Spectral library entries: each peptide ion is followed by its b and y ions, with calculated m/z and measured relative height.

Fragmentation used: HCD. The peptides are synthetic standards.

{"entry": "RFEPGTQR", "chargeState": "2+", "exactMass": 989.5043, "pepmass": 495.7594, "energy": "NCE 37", "peaks": [[175.119,96.7,"y1+"],[303.178,6.5,"y2+"],[304.177,7.9,"b2+"],[433.219,68.9,"b3+"],[558.299,100.0,"y5+"],[587.294,45.3,"b5+"],[687.342,20.6,"y6+"],[688.341,28.9,"b6+"],[816.400,17.2,"b7+"],[834.410,35.6,"y7+"]]}

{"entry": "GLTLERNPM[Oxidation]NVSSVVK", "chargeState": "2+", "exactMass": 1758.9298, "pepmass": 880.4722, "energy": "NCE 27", "peaks": [[147.113,66.3,"y1+"],[171.113,9.4,"b2+"],[246.181,83.6,"y2+"],[272.160,18.9,"b3+"],[345.250,20.1,"y3+"],[432.282,29.6,"y4+"],[519.314,53.3,"y5+"],[571.785,36.7,"b10++"],[618.382,8.2,"y6+"],[621.319,100.0,"b11++"],[623.832,48.1,"y11++"],[664.835,53.6,"b12++"],[670.388,27.9,"b6+"],[708.351,30.2,"b13++"],[732.425,10.9,"y7+"],[744.896,13.1,"y13++"],[757.885,12.9,"b14++"],[784.431,74.2,"b7+"],[795.419,16.3,"y14++"],[807.419,30.6,"b15++"],[879.460,27.4,"y8+"],[976.513,31.0,"y9+"],[1028.519,19.8,"b9+"],[1090.556,13.4,"y10+"],[1142.562,21.7,"b10+"],[1241.631,39.4,"b11+"],[1328.663,26.2,"b12+"],[1415.695,29.2,"b13+"],[1514.763,61.8,"b14+"],[1613.832,50.5,"b15+"]]}

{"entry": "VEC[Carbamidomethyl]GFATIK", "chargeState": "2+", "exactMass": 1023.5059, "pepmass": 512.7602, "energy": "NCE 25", "peaks": [[147.113,4.6,"y1+"],[229.118,48.3,"b2+"],[260.197,2.6,"y2+"],[361.245,5.0,"y3+"],[389.149,7.9,"b3+"],[398.705,21.4,"y7++"],[432.282,7.0,"y4+"],[446.170,0.5,"b4+"],[463.226,8.5,"y8++"],[579.350,3.9,"y5+"],[593.239,0.6,"b5+"],[636.372,27.6,"y6+"],[664.276,0.7,"b6+"],[765.324,0.3,"b7+"],[796.402,100.0,"y7+"],[878.408,0.3,"b8+"],[925.445,19.9,"y8+"]]}

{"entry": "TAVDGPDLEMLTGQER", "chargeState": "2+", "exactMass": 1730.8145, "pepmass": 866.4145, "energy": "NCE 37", "peaks": [[173.092,100.0,"b2+"],[175.119,45.2,"y1+"],[272.160,9.9,"b3+"],[304.162,7.2,"y2+"],[387.187,4.5,"b4+"],[432.220,2.7,"y3+"],[489.242,33.2,"y4+"],[590.289,51.1,"y5+"],[644.814,6.0,"y11++"],[703.373,40.4,"y6+"],[834.414,81.2,"y7+"],[963.456,71.7,"y8+"],[1076.541,58.9,"y9+"],[1191.567,17.8,"y10+"],[1288.620,39.2,"y11+"],[1345.642,61.1,"y12+"],[1460.669,32.1,"y13+"]]}

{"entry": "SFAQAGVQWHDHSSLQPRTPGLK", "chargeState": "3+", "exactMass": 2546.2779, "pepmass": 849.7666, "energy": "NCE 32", "peaks": [[147.113,10.6,"y1+"],[235.108,59.5,"b2+"],[306.145,24.8,"b3+"],[718.386,12.8,"y13++"],[768.473,44.0,"y7+"],[786.916,28.1,"y14++"],[879.955,17.9,"y15++"],[896.531,14.2,"y8+"],[943.985,23.6,"y16++"],[993.519,23.8,"y17++"],[1022.030,85.4,"y18++"],[1057.548,100.0,"y19++"],[1121.577,21.6,"y20++"],[1320.738,15.2,"y12+"],[1435.765,11.2,"y13+"]]}

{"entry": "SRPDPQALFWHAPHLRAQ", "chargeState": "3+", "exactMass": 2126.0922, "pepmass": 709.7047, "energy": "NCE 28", "peaks": [[147.076,1.9,"y1+"],[244.140,6.2,"b2+"],[312.682,5.6,"y5++"],[341.169,2.2,"b6++"],[361.209,6.1,"y6++"],[374.215,3.3,"y3+"],[376.688,7.2,"b7++"],[396.727,3.1,"y7++"],[433.230,6.8,"b8++"],[456.220,40.1,"b4+"],[465.257,17.0,"y8++"],[487.299,4.3,"y4+"],[506.764,5.2,"b9++"],[558.297,9.8,"y9++"],[599.804,5.2,"b10++"],[624.358,3.8,"y5+"],[631.831,2.6,"y10++"],[668.333,30.3,"b11++"],[681.331,3.3,"b6+"],[688.373,2.2,"y11++"],[703.852,28.3,"b12++"],[721.410,100.0,"y6+"],[752.369,10.4,"b7+"],[752.378,10.4,"b13++"],[792.448,38.8,"y7+"],[836.447,20.6,"y14++"],[865.453,11.7,"b8+"],[877.450,2.6,"b15++"],[929.506,20.1,"y8+"],[942.487,3.3,"y16++"],[1012.521,23.1,"b9+"],[1115.586,6.5,"y9+"],[1198.600,19.6,"b10+"],[1262.654,2.9,"y10+"],[1335.659,1.9,"b11+"]]}

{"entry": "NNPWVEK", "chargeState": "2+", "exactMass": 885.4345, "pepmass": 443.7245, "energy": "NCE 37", "peaks": [[147.113,89.7,"y1+"],[229.093,27.7,"b2+"],[276.155,65.5,"y2+"],[326.146,2.5,"b3+"],[329.682,38.9,"y5++"],[375.224,100.0,"y3+"],[561.303,59.8,"y4+"],[658.356,64.4,"y5+"]]}